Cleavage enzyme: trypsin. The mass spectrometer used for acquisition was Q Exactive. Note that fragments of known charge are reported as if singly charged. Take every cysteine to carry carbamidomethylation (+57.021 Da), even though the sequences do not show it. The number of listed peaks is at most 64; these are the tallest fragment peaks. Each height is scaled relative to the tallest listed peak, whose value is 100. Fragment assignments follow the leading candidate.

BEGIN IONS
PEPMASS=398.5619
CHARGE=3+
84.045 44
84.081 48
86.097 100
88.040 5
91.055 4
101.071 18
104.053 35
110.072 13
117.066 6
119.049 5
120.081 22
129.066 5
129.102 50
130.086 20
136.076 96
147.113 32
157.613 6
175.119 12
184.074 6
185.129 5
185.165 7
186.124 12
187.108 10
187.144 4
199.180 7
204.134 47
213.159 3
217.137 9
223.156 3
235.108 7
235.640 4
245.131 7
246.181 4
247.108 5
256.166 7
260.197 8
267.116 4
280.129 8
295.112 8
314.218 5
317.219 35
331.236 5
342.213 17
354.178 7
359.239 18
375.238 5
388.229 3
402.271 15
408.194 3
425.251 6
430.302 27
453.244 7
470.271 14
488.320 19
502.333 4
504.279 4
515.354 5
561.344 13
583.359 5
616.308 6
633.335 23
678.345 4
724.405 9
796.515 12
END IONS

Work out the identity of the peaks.
147.113	y1 +K
204.134	y2 +G
317.219	y3 +L
430.302	y4 +I
561.344	y5 +M
724.405	y6 +Y
186.124	b2 +KG
342.213	b4 +GV
470.271	b5 +Q
235.640	b5(2+)
633.335	b6 +Y
129.102	y1-H2O
130.086	y1-NH3
187.108	y2-NH3
453.244	b5-NH3
616.308	b6-NH3
314.218	a4
217.137	int MI-CO
245.131	int MI
267.116	int YM-CO
295.112	int YM
408.194	int YMI
84.045	Q-NH3 immonium
84.081	K-NH3 immonium
86.097	L/I immonium
101.071	Q immonium
104.053	M immonium
136.076	Y immonium

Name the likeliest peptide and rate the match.
#1 KGGVQYMILGK	99%

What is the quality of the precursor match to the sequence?
The error is 0.0 ppm, given a calculated m/z of 398.5619.

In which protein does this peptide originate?
Metalloendopeptidase (NEMVEDRAFT_v1g81511, A7RH19), residues 49 to 59.

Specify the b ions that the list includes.
b2, b4, b5 and b6.